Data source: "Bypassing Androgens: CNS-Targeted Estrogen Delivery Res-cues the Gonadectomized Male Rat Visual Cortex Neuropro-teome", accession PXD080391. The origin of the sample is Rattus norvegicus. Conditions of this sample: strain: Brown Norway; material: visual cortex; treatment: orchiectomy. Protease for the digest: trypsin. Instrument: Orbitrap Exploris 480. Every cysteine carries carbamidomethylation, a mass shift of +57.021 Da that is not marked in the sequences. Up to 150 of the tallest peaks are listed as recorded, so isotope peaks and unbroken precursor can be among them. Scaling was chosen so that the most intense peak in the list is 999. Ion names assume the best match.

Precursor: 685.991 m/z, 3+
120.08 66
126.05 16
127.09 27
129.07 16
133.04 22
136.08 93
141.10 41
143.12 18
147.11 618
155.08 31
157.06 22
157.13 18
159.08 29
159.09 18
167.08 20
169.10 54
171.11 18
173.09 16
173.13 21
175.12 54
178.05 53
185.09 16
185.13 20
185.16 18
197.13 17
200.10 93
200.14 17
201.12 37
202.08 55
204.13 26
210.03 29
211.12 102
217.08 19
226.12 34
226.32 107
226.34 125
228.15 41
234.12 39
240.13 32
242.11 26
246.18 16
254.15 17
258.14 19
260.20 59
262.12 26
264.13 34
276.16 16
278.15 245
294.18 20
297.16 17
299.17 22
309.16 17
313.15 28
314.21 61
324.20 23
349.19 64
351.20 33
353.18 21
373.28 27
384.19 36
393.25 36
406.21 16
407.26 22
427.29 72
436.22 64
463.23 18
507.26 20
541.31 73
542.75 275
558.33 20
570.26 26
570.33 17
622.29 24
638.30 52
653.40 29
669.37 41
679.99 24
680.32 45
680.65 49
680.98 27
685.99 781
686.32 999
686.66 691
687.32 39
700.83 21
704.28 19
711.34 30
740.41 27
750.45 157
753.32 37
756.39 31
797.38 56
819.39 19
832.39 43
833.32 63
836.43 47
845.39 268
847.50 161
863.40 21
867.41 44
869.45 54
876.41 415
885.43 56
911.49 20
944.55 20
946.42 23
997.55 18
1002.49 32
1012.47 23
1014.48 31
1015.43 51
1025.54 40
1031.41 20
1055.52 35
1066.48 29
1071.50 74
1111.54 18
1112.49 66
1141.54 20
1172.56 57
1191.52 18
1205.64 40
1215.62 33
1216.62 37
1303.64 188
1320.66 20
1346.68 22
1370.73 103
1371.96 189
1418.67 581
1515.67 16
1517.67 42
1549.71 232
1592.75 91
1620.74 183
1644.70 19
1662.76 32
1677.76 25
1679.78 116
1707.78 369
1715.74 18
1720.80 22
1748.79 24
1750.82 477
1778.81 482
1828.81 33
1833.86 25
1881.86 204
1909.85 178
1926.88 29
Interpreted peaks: y1 +K 147.11; y2 +M 278.15; y3 +A 349.19; y4 +S 436.22; y5 +A 507.26; y6 +M 638.30; y7 +D 753.32; y9 +YD 1031.41; y13 1515.67; y14 +E 1644.70; y15 +A 1715.74; y16 +L 1828.81; b2 +AR 228.15; b5 +LAE 541.31; b6 +Q 669.37; b7 +A 740.41; b8 +E 869.45; b9 +R 1025.54; b11 +YD 1303.64; b12 +D 1418.67; b13 +M 1549.71; b14 +A 1620.74; b15 +S 1707.78; b16 +A 1778.81; b17 +M 1909.85; b2-NH3 211.12; b3-NH3 324.20; b12-H2O++ 700.83; b15-H2O++ 845.39; b17-H2O++ 946.42; a9 997.55; a14 1592.75; a15 1679.78; a16 1750.82; a17 1881.86; precursor-H2O+++ 679.99; precursor-NH3+++ 680.32; precursor+++ 685.99; internal LA-CO 157.13; internal AS 159.08; internal LA 185.13; internal QA 200.10; immonium Y 136.08; precursor-NH3+++ isotope 680.65; precursor-NH3+++ 2nd isotope 680.98; precursor+++ isotope 686.32; precursor+++ 2nd isotope 686.66
Top hit: ARLAEQAERYDDMASAMK [confident]
Calculated monoisotopic mass: 2054.9514 Da | Intensity explained: 64% | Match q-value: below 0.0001 | Order taken from the database: A1-R2, Y10-D11